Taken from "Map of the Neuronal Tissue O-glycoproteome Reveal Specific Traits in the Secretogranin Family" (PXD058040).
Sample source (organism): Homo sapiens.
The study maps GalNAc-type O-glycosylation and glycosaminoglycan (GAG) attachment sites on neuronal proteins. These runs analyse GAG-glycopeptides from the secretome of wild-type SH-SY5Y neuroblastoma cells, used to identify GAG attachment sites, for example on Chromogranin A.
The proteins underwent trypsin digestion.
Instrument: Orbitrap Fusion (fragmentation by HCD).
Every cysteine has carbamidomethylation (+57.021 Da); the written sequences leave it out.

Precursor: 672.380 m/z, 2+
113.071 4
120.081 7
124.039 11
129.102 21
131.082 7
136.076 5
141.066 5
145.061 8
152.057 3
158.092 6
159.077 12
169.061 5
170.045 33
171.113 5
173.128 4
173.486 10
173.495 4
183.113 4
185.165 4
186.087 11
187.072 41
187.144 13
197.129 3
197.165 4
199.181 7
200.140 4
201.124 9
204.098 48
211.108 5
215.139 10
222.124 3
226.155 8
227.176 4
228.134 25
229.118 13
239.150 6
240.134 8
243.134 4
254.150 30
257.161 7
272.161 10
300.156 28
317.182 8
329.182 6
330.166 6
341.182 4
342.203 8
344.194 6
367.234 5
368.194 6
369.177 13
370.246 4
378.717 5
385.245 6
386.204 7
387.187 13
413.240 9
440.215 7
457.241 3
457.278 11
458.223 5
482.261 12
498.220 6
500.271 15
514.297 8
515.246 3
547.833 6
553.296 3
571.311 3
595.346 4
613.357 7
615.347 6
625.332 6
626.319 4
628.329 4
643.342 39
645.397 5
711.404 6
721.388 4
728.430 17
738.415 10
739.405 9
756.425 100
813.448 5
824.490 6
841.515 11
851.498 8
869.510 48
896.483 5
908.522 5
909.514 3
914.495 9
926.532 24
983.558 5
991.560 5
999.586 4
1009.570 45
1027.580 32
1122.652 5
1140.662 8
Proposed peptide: KQSLGELIGTLNA 99%
Molecular formula: C58H102N16O20
Calculated mass: 1342.7456 Da
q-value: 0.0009
Taxon: Homo sapiens
Termini: one end was not made by the enzyme
Stretches of unproven order: K1-Q2, N12-A13
Annotation:
- 131.08: internal-GT-CO
- 141.07: internal-GT-H2O
- 159.08: internal-GT
- 171.11: internal-LG
- 173.13: internal-SL-CO
- 183.11: internal-SL-H2O
- 186.09: y2-H2O
- 187.07: y2-NH3
- 187.14: internal-TL-CO
- 197.13: internal-TL-H2O
- 199.18: internal-LI-CO
- 200.14: internal-LN-CO
- 201.12: internal-SL
- 204.10: y2
- 215.14: internal-TL
- 227.18: internal-LI
- 228.13: internal-LN
- 239.15: b2-H2O
- 240.13: b2-NH3
- 243.13: internal-EL
- 254.15: internal-IGT-H2O
- 257.16: b2
- 272.16: internal-IGT
- 300.16: y3-NH3
- 317.18: y3
- 329.18: internal-QSL
- 344.19: b3
- 378.72: b7++
- 385.25: internal-LIGT
- 386.20: internal-QSLG
- 387.19: internal-SLGE
- 413.24: internal-LGEL
- 457.24: y5-H2O
- 457.28: b4
- 458.22: y5-NH3
- 514.30: b5
- 571.31: y6-NH3
- 615.35: a6
- 625.33: b6-H2O
- 626.32: b6-NH3
- 643.34: b6
- 728.43: a7
- 738.42: b7-H2O
- 739.41: b7-NH3
- 756.43: b7
- 841.52: a8
- 851.50: b8-H2O
- 869.51: b8
- 908.52: b9-H2O
- 909.51: b9-NH3
- 926.53: b9
- 999.59: a10
- 1009.57: b10-H2O
- 1027.58: b10
- 1122.65: b11-H2O
- 1140.66: b11